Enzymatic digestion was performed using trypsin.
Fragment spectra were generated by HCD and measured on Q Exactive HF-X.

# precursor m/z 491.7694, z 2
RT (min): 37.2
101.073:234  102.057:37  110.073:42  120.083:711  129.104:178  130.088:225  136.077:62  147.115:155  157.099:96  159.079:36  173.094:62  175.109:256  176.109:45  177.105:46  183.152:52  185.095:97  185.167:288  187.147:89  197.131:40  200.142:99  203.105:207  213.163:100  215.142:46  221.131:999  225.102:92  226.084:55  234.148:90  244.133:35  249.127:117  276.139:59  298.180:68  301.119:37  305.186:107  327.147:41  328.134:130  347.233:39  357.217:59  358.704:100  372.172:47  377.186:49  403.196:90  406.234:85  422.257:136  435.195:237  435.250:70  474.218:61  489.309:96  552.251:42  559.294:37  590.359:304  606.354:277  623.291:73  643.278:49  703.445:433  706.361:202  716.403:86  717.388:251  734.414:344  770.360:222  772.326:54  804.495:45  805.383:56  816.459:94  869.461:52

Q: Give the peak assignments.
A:
- 147.115: y1
- 305.186: y3
- 406.234: y4
- 606.354: y6
- 734.414: y7
- 249.127: b2
- 377.186: b3
- 129.104: y1-H2O
- 130.088: y1-NH3
- 716.403: y7-H2O
- 717.388: y7-NH3
- 358.704: y7-H2O++
- 559.294: b5-H2O
- 221.131: a2
- 159.079: int(TG)
- 276.139: int(FQ)
- 101.073: Imm-Q
- 120.083: Imm-F

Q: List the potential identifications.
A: TFQLSTGTK
Confidence: secure, 99%

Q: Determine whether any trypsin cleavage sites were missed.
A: No.

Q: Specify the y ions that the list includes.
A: y1, y3, y4, y6 and y7.